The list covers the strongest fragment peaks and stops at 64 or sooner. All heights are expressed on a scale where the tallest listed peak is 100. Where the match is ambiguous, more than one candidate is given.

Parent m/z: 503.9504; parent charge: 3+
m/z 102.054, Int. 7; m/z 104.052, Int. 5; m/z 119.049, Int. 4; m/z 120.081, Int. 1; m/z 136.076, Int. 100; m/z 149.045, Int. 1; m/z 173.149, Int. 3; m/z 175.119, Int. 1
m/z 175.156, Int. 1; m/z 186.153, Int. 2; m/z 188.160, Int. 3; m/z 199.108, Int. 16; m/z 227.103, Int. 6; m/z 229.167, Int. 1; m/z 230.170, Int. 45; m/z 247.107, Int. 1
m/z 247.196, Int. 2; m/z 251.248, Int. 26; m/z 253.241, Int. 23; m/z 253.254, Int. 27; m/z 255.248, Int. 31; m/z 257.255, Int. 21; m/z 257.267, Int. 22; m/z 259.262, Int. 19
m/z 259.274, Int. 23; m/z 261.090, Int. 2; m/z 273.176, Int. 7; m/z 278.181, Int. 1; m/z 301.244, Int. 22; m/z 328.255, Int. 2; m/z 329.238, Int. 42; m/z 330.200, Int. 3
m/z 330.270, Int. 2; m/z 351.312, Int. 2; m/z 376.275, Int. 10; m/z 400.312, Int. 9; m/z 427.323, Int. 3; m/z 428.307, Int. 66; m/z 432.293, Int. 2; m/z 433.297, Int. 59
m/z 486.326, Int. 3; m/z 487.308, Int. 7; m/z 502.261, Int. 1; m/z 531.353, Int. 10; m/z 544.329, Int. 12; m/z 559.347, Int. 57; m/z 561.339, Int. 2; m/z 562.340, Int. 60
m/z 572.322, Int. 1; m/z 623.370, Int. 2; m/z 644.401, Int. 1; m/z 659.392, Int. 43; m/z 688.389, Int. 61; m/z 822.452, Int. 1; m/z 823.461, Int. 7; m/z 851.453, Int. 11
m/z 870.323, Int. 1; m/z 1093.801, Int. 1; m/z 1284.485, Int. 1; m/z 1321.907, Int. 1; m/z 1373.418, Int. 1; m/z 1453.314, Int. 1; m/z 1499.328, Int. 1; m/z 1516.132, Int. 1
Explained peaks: 376.275 [y1 +K[+229.1629]], 433.297 [y2 +G], 562.340 [y3 +E], 659.392 [y4 +P], 330.200 [y4²⁺], 822.452 [y5 +Y], 329.238 [b1 +[+229.1629]-V], 428.307 [b2 +V], 559.347 [b3 +M], 688.389 [b4 +E], 851.453 [b5 +Y], 544.329 [y3-H2O], 301.244 [a1], 400.312 [a2], 531.353 [a3], 823.461 [a5], 199.108 [int(PE-CO)], 227.103 [int(PE)], 261.090 [int(ME)], 102.054 [imm(E)], 104.052 [imm(M)], 136.076 [imm(Y)], 230.170 [intact tag]
Putative peptide: [+229.1629]-VVMEYPEGK[+229.1629] [99%]
Intensity explained: 72%
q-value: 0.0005
Measured neutral mass: 1508.829 Da
Order taken from the database: none

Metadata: Source organism: Mytilus galloprovincialis. Experimental condition: material: oocytes; multiplexed conditions: seawater control, DMSO 1.5 M, ethylene glycol 1.5 M, each cryoprotectant with flash freezing or monitored slow freezing; fraction: 3. Proteins were proteolysed with trypsin. The spectra were recorded on LTQ Orbitrap Elite.